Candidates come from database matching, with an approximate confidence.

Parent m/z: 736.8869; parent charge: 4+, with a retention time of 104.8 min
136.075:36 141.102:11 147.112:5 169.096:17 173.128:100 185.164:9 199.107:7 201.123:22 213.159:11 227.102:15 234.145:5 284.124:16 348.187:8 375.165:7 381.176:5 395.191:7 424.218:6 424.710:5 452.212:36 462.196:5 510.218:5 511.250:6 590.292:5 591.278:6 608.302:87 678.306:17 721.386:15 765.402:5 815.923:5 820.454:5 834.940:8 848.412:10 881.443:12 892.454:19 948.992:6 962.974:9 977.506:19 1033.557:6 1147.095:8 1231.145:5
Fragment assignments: y1 at 147.112, y2 at 234.145, y3 at 348.187, y4 at 511.250, y5 at 608.302, y6 at 721.386, y7 at 820.454, y14(2+) at 834.940, y15(2+) at 892.454, y16(2+) at 948.992, y17(2+) at 977.506, y20(2+) at 1147.095, y22(2+) at 1231.145, b2 at 201.123, y5-H2O at 590.292, y5-NH3 at 591.278, a2 at 173.128, PA-CO internal at 141.102, PA internal at 169.096, VL-CO internal at 185.164, PE-CO internal at 199.107, VL internal at 213.159, PE internal at 227.102, PAD internal at 284.124, PYN internal at 375.165, PADP internal at 381.176, PAPE internal at 395.191, PADPA internal at 452.212, PYNS internal at 462.196, Imm-Y at 136.075
Interpretation: SIPADPAPELGLDTSRPIMYVLPYNSK
Estimated probability: 99%
Alternatives: n/a
Elemental formula: C133H210N32O41S
Explained intensity: 86%
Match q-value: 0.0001
From protein: Glycerol-3-phosphate acyltransferase (plsB, P58130)
Residues: 24-50
Precursor neutral mass: 2943.518 Da

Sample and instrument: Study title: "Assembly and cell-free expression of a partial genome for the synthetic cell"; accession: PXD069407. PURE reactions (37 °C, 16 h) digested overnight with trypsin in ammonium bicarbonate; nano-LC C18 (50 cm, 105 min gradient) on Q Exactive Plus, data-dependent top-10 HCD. Sample details: material: cell-free expression reaction (PURE system); time: 16 h at 37 °C; extract: tryptic digest. Peptides were generated by digestion with trypsin.